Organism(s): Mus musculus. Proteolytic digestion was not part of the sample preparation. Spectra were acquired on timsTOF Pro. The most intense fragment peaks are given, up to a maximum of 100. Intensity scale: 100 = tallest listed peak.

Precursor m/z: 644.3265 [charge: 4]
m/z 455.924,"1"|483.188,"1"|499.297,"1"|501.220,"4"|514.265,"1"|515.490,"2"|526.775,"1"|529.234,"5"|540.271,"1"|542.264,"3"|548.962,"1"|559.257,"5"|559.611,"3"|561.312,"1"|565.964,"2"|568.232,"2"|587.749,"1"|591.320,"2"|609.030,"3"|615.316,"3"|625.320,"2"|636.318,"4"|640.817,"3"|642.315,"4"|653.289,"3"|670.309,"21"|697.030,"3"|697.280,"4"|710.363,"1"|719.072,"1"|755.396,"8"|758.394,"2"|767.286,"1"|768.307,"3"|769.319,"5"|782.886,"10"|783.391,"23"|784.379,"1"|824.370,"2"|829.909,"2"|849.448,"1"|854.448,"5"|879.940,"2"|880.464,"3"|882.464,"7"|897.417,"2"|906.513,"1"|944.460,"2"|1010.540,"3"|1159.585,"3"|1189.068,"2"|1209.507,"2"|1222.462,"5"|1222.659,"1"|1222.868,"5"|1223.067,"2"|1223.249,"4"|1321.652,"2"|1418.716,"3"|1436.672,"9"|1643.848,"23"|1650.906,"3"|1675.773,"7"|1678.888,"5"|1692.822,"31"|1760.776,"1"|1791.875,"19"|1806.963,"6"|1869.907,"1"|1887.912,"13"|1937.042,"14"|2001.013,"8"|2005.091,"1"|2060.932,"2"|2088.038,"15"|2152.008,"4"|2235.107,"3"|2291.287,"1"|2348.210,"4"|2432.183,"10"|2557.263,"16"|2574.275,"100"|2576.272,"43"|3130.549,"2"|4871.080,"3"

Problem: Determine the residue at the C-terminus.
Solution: That is aspartate (D).

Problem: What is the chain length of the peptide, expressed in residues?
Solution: A total of 21 residues.

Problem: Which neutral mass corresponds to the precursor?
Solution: The m/z less the proton mass (1.00728), all multiplied by 4, is 2573.277 Da.

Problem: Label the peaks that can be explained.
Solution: y4 568.23; y5 697.28; y6 768.31; y12 1436.67; y13++ 782.89; y14 1692.82; y15 1791.88; y19++ 1159.59; b4 542.26; b5 670.31; b6 783.39; b7 882.46; b8 1010.54; b11+++ 455.92; b15 1806.96; y14-NH3 1675.77; b5-NH3 653.29; b9-NH3++ 561.31; a5 642.32; a6 755.40; prec 2574.28; int(DREQ) 529.23

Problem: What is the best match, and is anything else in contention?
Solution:
  [Acetyl]-VDREQLVQKARLAEQAERYDD - 99%

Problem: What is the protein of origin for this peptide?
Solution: 14-3-3 protein gamma (Ywhag, P61982), residues 2 to 22.

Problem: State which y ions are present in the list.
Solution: y4, y5, y6, y12, y13, y14, y15 and y19.

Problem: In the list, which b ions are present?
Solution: b4, b5, b6, b7, b8, b11 and b15.